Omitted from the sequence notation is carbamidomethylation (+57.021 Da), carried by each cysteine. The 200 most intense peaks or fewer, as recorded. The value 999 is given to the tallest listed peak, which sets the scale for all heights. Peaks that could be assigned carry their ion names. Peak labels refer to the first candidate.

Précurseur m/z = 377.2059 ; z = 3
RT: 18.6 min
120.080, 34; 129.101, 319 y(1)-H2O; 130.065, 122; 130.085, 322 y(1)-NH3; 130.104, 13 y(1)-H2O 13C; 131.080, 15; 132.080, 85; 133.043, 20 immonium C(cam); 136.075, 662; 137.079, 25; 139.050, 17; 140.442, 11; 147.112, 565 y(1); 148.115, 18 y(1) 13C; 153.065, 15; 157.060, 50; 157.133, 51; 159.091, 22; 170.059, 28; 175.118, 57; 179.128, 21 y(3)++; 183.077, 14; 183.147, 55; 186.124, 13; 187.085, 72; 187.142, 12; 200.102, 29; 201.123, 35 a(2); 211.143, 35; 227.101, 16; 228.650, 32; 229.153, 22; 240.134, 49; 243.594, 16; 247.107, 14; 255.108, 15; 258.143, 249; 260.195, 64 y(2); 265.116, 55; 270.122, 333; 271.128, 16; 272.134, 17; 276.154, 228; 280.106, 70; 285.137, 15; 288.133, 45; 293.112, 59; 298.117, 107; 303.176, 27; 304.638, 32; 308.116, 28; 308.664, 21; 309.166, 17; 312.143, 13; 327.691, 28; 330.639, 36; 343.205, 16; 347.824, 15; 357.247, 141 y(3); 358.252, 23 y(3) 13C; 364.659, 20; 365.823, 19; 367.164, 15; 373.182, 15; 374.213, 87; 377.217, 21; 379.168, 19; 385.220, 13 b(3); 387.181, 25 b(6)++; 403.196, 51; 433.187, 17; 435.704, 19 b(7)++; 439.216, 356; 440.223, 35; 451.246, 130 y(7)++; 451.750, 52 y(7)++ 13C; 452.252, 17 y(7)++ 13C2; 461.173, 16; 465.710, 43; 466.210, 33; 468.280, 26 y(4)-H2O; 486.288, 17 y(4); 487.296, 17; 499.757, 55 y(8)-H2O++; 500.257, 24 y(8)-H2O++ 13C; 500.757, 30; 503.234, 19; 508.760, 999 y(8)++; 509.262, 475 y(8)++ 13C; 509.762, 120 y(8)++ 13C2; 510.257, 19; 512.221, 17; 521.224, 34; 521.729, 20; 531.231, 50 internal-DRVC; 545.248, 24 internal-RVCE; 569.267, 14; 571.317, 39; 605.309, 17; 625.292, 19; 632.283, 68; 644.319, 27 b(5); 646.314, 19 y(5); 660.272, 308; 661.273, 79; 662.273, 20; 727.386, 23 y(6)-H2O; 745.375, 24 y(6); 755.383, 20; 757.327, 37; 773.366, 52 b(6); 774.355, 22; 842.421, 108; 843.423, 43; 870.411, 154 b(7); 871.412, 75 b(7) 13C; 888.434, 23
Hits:
  IDRVCEPLK (0.99)
Formula: C48H84N14O15S
Monoisotopic mass: 1128.5961 Da
Precursor mass error: -0.2 ppm
Explained intensity: 46%
Bonds covered: 8 of 8
Source protein: Cullin-associated NEDD8-dissociated protein 1 (cand-1, G5ED41)
Location: 1183-1191
Precursor neutral mass: 1128.596 Da
Residues the ladder does not order: none

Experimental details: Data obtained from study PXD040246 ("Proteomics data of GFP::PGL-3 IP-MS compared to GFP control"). Biological source: Caenorhabditis elegans. Sample conditions: material: embryos; treatment: heat stress (26 °C); extract: GFP-Trap immunoprecipitation. Proteins were proteolysed with trypsin. Mass spectrometer: Orbitrap Exploris 480. Fragmentation method: HCD.